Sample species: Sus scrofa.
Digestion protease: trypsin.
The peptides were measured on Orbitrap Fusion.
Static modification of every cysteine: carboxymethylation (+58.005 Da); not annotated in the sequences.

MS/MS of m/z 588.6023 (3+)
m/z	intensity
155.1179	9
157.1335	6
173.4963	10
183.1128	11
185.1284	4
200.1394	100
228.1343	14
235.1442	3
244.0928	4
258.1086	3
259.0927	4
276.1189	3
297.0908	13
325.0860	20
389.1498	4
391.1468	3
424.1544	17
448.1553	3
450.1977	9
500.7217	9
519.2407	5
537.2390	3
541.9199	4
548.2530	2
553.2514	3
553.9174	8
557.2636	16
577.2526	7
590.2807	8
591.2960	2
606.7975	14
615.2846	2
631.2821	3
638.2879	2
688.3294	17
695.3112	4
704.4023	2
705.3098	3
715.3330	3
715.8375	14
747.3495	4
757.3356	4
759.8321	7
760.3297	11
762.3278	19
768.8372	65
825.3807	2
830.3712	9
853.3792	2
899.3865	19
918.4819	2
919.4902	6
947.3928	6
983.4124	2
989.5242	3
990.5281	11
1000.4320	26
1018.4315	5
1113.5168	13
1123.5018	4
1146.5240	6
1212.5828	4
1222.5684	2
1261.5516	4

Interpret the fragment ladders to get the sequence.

Precursor (3+) at m/z 588.6023: neutral mass 1762.785 Da.

y series, C-terminal end first, starting from the mass of water plus a proton (19.018):
y2 276.1189: +257.1011 = a gap that may be A + W, or E + Q (this step gives no order)
y3 391.1468: +115.0279 = D
y4 519.2407: +128.0939 = K
y5 590.2807: +71.0400 = A
y6 705.3098: +115.0291 = D
y7 762.3278: +57.0180 = G
y8 899.3865: +137.0587 = H
y9 1000.4320: +101.0455 = T
y10 1113.5168: +113.0848 = L/I
y11 1212.5828: +99.0660 = V
Subtract the last y ion from the whole peptide (MH+): 551.21 = a gap, left open

b-ion ladder, read starting at the N-terminus, from a single proton (1.007):
b2 228.1343: +227.1270 = a gap that may be A + R, or L/I + N, or Q + V (this step gives no order)
b3 389.1498: +161.0155 = C(+58.01)

Joining the ladders at b 389.1498 and y 1212.5828: 163.07 = Y

Together the steps give [227.1270]CYVLTHGDAKD[257.1011], with each open stretch written as its mass. Any L could be I.

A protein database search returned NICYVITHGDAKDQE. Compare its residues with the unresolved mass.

The gap of 227.1270 is NI, calculated 227.127.
The gap of 257.1011 is QE, calculated 257.101.
Total: 1762.783 Da calculated, 1762.785 Da from the precursor.

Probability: 99%
Peak identities:
ion	m/z
a2	200.1394
b2	228.1343
int DQ	244.0928
y2-H2O	258.1086
y2-NH3	259.0927
y2	276.1189
int CY-CO	297.0908
int CY	325.0860
b3	389.1498
y3	391.1468
int CYV	424.1544
y8++	450.1977
y9++	500.7217
y4	519.2407
int ICYV	537.2390
y10-H2O++	548.2530
y10++	557.2636
y5	590.2807
y11++	606.7975
y12++	688.3294
y6	705.3098
y13-H2O++	759.8321
y13-NH3++	760.3297
y7	762.3278
y13++	768.8372
y14++	825.3807
y8	899.3865
y9-NH3	983.4124
y9	1000.4320
y10	1113.5168
y11	1212.5828